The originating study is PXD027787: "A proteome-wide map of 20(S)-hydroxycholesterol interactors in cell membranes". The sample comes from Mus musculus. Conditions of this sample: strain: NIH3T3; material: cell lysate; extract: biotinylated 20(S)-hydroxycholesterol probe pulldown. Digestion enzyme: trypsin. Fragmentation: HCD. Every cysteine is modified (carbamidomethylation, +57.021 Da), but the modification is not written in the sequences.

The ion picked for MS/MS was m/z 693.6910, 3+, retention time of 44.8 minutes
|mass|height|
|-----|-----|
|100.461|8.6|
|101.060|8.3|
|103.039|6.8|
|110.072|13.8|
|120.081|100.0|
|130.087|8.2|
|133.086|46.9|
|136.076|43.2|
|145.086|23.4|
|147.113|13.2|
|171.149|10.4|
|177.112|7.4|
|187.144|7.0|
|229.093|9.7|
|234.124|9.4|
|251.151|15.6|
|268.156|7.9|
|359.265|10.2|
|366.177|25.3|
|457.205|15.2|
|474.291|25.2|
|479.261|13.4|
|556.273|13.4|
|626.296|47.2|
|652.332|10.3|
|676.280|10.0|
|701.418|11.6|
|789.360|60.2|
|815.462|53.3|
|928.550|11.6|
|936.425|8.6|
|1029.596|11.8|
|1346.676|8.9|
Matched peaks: y_1 +K = 147.113 | y_3 +VI = 359.265 | y_4 +D = 474.291 | y_6 +NI = 701.418 | y_7 +N = 815.462 | y_8 +L = 928.550 | y_9 +T = 1029.596 | b_2 +LH = 251.151 | b_3 +D = 366.177 | b_4 +L = 479.261 | b_5 +M(+15.99) = 626.296 | b_6 +Y = 789.360 | b_7 +F = 936.425 | y_1-NH3 = 130.087 | int NN = 229.093 | int NNID = 457.205 | imm H = 110.072 | imm F = 120.081 | imm Y = 136.076
Shortlist:
- LHDLM(+15.99)YFNTLNNIDVIK (prob. 99%)
Calculated mass: 2078.0507 Da; Bond coverage: 13 of 16; Protein match: Cytosolic phospholipase A2 (Pla2g4a, P47713); Order not fixed by the main ion series: L1-H2, N12-I13, V15-I16